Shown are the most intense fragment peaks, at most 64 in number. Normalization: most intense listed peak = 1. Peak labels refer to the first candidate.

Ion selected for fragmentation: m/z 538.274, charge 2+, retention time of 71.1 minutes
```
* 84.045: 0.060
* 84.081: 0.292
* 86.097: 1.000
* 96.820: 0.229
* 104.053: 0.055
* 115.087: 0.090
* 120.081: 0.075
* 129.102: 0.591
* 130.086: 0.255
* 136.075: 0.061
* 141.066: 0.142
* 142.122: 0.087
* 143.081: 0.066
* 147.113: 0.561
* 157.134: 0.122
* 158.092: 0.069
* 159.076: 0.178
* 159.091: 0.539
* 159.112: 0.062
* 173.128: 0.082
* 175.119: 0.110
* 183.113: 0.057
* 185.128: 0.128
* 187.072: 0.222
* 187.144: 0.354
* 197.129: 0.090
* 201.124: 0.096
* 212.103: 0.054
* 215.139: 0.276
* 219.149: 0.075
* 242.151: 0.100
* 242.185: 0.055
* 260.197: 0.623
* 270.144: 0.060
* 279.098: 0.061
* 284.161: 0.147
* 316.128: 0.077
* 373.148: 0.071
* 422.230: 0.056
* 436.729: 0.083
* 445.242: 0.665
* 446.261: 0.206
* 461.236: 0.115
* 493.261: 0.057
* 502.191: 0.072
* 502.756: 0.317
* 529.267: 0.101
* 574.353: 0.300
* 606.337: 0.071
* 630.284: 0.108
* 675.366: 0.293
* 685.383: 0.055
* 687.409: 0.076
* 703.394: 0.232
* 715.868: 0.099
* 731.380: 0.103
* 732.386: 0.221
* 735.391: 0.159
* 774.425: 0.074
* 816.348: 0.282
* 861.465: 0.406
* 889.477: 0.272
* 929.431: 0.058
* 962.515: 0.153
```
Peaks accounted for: immonium L/I (86.097); y7(2+) (445.242); y2 (260.197); y1-H2O (129.102); y1 (147.113); immonium W (159.091); y8(2+) (502.756); y5 (574.353); immonium K-NH3 (84.081); b7 (816.348); y7 (889.477); y1-NH3 (130.086); y6 (703.394); b2 (187.072); y4 (446.261); a2 (159.076); b5 (630.284); p-H2O(2+) (529.267); y7-NH3(2+) (436.729); int. WE (316.128); b4 (502.191); b3 (373.148); immonium E-H2O (84.045); b8 (929.431); y6-H2O (685.383); y2-H2O (242.185)
Proposed sequence: ADWEKGEIK (almost certain, 99%)
Molecular formula: C48H74N12O16
Theoretical neutral mass: 1074.5346 Da
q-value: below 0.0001
Stretches of unproven order: G6-E7

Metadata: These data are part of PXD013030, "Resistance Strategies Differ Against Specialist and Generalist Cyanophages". enzyme=trypsin. For these measurements the instrument was Q Exactive and fragmentation was done by HCD.